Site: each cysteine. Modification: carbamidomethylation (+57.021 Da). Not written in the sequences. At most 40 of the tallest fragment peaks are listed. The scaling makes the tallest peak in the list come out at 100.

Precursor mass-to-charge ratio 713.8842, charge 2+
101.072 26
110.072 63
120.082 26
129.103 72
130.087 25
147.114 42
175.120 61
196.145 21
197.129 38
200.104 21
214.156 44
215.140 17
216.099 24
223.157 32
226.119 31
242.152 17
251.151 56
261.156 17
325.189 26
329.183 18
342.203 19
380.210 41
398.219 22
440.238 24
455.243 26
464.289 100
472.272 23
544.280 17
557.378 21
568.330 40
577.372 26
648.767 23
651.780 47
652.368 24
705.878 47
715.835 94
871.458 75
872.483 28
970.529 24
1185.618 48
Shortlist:
  QLSQVGFQVHQR [0.99]
Mods: none; Monoisotopic mass: 1425.7477 Da; Precursor mass error: +4.3 ppm; Neutral mass: 1425.754 Da
What each peak is:
871.46: y7
110.07: immonium H
175.12: y1
1185.62: y10
214.16: a2
101.07: a1
120.08: immonium F
970.53: y8
440.24: y3
329.18: b3
242.15: b2

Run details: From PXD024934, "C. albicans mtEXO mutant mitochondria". The material is from Candida albicans. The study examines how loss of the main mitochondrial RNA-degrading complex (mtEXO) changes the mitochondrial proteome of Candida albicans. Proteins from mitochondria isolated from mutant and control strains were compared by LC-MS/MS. Experimental condition: material: isolated mitochondria; extract: FASP trypsin digest. Enzyme used for proteolysis: trypsin. How were the spectra acquired? On LTQ Orbitrap Elite, using HCD.